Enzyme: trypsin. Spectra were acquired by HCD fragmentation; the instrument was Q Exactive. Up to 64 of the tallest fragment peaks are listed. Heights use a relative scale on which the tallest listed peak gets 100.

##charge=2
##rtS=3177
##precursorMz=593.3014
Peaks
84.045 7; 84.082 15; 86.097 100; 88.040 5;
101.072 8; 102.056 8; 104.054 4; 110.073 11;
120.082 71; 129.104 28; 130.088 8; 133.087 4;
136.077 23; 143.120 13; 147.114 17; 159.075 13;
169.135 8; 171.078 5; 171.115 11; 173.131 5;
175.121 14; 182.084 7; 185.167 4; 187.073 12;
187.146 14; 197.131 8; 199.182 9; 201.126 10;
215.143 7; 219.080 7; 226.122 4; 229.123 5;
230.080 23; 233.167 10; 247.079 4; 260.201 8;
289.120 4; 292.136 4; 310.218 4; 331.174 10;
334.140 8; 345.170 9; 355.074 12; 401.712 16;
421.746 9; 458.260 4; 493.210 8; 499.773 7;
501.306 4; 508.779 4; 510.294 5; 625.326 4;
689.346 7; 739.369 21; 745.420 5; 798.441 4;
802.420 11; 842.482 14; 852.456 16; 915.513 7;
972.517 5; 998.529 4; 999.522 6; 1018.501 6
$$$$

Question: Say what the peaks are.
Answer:
147.114 → y1 +K
260.201 → y2 +L
510.294 → y4 +SY
625.326 → y5 +D
739.369 → y6 +N
852.456 → y7 +L
999.522 → y8 +F
187.073 → b2 +DA
334.140 → b3 +F
129.104 → y1-H2O
130.088 → y1-NH3
88.040 → a1
159.075 → a2
230.080 → int. ND
84.082 → Imm-K-NH3
86.097 → Imm-L/I
120.082 → Imm-F
136.077 → Imm-Y

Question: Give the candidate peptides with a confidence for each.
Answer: DAFLNDSYLK (almost certain)

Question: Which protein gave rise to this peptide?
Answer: Cohesin subunit SA-1 (STAG1, Q8WVM7), residues 324 to 333; the same sequence is also encoded elsewhere (other genes: 1).